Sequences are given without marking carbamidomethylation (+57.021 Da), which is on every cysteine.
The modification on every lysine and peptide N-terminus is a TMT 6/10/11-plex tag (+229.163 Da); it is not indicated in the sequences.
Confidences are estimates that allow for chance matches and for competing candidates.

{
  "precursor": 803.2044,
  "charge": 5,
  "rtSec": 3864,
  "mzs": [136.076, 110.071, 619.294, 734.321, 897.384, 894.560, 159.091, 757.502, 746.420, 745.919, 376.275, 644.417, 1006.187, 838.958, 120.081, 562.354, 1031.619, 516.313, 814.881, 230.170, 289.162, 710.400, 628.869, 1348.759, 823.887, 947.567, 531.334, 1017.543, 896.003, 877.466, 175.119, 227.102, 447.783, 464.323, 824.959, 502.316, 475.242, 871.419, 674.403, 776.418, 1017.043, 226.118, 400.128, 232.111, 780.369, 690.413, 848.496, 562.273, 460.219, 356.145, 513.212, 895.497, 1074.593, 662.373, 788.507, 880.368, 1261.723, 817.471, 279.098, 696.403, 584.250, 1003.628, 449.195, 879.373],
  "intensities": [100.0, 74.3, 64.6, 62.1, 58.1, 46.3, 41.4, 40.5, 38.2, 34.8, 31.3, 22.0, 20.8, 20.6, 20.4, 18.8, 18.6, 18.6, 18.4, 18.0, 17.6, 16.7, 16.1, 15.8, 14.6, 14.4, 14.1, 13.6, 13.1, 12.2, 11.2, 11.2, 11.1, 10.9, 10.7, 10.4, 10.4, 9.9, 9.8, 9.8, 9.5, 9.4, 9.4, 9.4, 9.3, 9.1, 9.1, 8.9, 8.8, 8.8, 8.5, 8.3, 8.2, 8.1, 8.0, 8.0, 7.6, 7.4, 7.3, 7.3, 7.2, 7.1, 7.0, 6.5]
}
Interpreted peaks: 175.12 y1 +R; 289.16 y3 +GG; 475.24 y4 +W; 562.27 y5 +S; 619.29 y6 +G; 734.32 y7 +N[+0.9840]; 897.38 y8 +Y; 449.20 y8^2; 531.33 b3 +STL; 644.42 b4 +L; 757.50 b5 +I; 894.56 b6 +H; 447.78 b6^2; 1031.62 b7 +H; 516.31 b7^2; 628.87 b9^2 +PQ; 710.40 b10^2 +Y; 745.92 b11^2 +A; 838.96 b12^2 +W; 895.50 b13^2 +L; 1017.04 b15^2 +QD; 1006.19 b24^3; 879.37 y8-H2O; 1003.63 a7; 226.12 internal PQ; 279.10 internal YN[+0.9840]; 460.22 internal PQYA; 110.07 H immonium; 136.08 Y immonium; 159.09 W immonium; 230.17 intact tag; 746.42 b11^2+i; 896.00 b13^2+i; 1017.54 b15^2+i
Top hit: STLLIHHPQYAWLQDLGLREDNEGVYN[+0.9840]GSWGGR (prob. 0.99)
Chemical formula: C177[13C]4H268N49[15N]O54
Theoretical neutral mass: 4010.9867 Da
Mass error: -0.3 ppm
Intensity explained: 72%
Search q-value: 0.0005
Species: Mus musculus
Observed mass: 4010.986 Da

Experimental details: Material from Mus musculus was analysed. enzyme=trypsin. Instrument used: Orbitrap Exploris 240. Fragmentation used: HCD.